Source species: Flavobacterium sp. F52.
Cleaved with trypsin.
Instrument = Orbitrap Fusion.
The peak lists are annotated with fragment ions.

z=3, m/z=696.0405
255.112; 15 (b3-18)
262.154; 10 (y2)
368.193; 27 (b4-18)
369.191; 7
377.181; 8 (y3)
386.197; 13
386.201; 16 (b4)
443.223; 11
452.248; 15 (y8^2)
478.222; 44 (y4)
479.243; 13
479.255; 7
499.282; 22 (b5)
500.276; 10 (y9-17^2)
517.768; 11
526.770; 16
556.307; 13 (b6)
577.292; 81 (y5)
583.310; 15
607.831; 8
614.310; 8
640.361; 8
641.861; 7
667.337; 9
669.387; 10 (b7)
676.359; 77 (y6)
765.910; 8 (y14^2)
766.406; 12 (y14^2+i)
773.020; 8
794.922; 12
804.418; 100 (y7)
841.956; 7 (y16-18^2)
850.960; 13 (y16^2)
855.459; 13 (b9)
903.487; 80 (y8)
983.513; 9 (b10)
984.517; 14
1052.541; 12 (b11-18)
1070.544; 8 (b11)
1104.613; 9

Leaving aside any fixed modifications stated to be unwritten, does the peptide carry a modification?
None to report.

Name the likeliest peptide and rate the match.
NASILGLGEQSIVQVVTDSR
Est. probability: 99%
Competing matches: none

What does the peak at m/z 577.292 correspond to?
m/z 577.292 is identified as y5, representing the last 5 residues (VTDSR), charge 1+.

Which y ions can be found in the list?
y2, y3, y4, y5, y6, y7, y8, y14 and y16.